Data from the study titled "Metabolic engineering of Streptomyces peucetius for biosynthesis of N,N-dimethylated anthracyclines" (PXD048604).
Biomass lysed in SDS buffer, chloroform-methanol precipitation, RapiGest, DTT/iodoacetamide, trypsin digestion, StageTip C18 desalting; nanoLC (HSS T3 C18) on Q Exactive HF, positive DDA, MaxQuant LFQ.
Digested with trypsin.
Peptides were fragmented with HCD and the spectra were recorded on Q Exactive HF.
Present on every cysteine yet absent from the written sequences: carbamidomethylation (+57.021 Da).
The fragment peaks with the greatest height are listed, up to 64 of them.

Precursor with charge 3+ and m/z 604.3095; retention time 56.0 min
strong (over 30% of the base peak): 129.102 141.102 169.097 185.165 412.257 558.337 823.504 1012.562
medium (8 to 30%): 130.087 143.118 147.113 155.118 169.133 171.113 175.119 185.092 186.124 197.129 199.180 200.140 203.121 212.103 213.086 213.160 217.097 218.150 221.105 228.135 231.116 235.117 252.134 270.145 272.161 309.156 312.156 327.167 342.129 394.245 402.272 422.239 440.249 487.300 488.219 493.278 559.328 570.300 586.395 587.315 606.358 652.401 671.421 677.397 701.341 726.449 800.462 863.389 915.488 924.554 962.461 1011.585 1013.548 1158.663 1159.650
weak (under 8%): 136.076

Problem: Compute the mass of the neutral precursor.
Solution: First m/z − 1.00728, then × 3: 1809.907 Da.

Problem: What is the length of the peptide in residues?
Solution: Number of residues: 17.

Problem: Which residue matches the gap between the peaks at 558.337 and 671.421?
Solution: Here the gap is 113.084, a match for leucine or isoleucine (L/I) with its residue mass of 113.084.

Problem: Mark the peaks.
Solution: y1 175.12, y4 487.30, y5 558.34, y6 671.42, y7 800.46, y8 915.49, b2 231.12, b5 488.22, a2 203.12

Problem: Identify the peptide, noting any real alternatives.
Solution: VMAADPVDPDELAQLAR
Est. probability: 0.99

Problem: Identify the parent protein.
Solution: Chorismate synthase (aroC, A0ABY6I2N3), residues 90 to 106.

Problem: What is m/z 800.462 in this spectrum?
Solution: Identity of m/z 800.462: y7 - the last 7 residues (ELAQLAR), charge 1+.

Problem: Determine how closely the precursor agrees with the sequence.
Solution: From the calculated m/z, 604.3050, an error of +7.5 ppm follows.

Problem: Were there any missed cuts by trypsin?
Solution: There are none.